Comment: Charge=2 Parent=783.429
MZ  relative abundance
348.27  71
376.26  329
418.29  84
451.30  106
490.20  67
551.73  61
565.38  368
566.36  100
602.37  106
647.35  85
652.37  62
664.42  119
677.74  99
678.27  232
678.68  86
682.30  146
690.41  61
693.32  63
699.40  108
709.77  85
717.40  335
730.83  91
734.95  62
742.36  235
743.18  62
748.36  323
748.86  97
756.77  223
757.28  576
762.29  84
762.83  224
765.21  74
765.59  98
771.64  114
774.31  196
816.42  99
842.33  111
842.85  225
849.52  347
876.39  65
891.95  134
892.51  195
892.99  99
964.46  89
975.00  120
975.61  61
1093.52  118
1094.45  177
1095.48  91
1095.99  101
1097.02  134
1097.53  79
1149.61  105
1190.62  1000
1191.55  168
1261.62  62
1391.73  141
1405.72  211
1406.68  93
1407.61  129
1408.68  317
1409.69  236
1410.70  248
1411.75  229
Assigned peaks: 849.52 = y7, 964.46 = y8, 1093.52 = y9, 1190.62 = y10, 376.26 = b1, 602.37 = b3, 717.40 = b4, 816.42 = b5, 1149.61 = b8, 1391.73 = b10, 699.40 = b4-H2O, 348.27 = a1, 774.31 = precursor-H2O++, 1191.55 = y10 13C
Assignment: [TMTpro]-APEDVYAVLER (very high)
Formula: C64[13C]7H113N15[15N]2O22; Theoretical neutral mass: 1564.8422 Da; Bonds covered: 7 of 10; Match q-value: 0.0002; Source protein: Coenzyme Q-binding protein COQ10 START domain-containing protein (KY5_1321c, A0A291Q3Q8); Organism: Streptomyces formicae; Neutral mass: 1564.843 Da

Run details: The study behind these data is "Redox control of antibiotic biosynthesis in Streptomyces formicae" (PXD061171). The sample was taken from Streptomyces formicae. The protein sample was treated with trypsin for digestion. Fragmentation: CID; instrument: Orbitrap Eclipse. Low-resolution MS/MS; allow 0.5 m/z on fragment masses.